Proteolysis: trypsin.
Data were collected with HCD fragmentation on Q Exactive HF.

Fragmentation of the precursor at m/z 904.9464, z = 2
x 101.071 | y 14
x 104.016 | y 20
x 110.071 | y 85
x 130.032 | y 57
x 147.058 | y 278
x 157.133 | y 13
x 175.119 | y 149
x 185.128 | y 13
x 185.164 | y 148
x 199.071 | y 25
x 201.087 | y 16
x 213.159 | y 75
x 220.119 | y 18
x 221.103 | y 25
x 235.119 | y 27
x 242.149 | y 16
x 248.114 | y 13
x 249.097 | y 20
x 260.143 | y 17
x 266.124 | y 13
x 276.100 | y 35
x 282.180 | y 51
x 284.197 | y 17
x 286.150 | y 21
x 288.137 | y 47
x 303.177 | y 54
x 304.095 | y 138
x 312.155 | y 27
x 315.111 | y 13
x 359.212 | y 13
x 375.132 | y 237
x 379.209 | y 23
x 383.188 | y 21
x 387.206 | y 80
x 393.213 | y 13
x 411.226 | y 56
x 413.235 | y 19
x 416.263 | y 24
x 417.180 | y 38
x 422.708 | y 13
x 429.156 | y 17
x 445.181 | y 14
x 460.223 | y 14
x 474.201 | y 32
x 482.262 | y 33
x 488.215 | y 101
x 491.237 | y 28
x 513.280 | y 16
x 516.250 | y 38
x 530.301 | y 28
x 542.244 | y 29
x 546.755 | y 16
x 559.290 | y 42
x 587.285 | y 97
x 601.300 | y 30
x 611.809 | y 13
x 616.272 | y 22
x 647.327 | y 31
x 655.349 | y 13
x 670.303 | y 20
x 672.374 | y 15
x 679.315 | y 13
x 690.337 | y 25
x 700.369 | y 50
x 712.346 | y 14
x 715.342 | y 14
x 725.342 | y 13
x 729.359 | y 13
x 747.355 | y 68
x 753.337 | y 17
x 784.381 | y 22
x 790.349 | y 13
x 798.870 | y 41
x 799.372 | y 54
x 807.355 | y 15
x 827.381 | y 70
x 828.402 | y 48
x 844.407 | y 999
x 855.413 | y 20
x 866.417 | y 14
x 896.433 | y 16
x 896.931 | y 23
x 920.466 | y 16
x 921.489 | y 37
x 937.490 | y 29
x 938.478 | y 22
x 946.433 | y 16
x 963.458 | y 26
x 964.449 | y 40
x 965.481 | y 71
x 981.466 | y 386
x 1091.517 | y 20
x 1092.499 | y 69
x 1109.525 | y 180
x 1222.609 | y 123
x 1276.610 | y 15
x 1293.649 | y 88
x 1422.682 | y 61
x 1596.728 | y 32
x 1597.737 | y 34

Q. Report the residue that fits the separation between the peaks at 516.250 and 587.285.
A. A gap of 71.035 fits alanine (A), residue mass 71.037.

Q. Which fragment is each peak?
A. imm Q 101.071 | imm H 110.071 | int. AL-CO 157.133 | y1 175.119 | int. AL 185.128 | a2 185.164 | int. EA 201.087 | b2 213.159 | int. HP 235.119 | int. LQ 242.149 | int. LC(+71.04)-CO 260.143 | int. QH 266.124 | int. C(+71.04)E-CO 276.100 | y2-NH3 286.150 | int. LC(+71.04) 288.137 | y2 303.177 | int. C(+71.04)E 304.095 | int. PGC(+57.02) 315.111 | a3 359.212 | int. C(+71.04)EA 375.132 | int. LQH 379.209 | b3 387.206 | y3 416.263 | int. LC(+71.04)E 417.180 | y7²⁺ 422.708 | int. PGC(+57.02)N 429.156 | int. LC(+71.04)EA 488.215 | y8²⁺ 491.237 | y4-NH3 513.280 | b4 516.250 | y4 530.301 | y9-NH3²⁺ 546.755 | a5 559.290 | b5 587.285 | y10²⁺ 611.809 | y11²⁺ 647.327 | a6 672.374 | y5 690.337 | b6 700.369 | y6 747.355 | y13²⁺ 798.870 | y13²⁺ 13C 799.372 | y7-NH3 827.381 | y7 844.407 | y14²⁺ 855.413 | prec-NH3²⁺ 896.433 | prec-NH3²⁺ 13C 896.931 | a8 937.490 | y8-NH3 964.449 | b8 965.481 | y8 981.466 | y9-NH3 1092.499 | y9 1109.525 | y10 1222.609 | y11-NH3 1276.610 | y11 1293.649 | y12 1422.682 | y13 1596.728 | y13 13C 1597.737

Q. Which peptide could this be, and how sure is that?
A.
1. VLC(+71.04)EALQHPGC(+57.02)NIQR - probable

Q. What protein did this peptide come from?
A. NACHT, LRR and PYD domains-containing protein 3 (Nlrp3, Q8R4B8), residues 757 to 771.

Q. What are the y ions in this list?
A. y1, y2, y3, y4, y5, y6, y7, y8, y9, y10, y11, y12, y13 and y14.

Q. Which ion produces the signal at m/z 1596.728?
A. The ion at m/z 1596.728 is y13, corresponding to the last 13 residues (CEALQHPGCNIQR), charge 1+.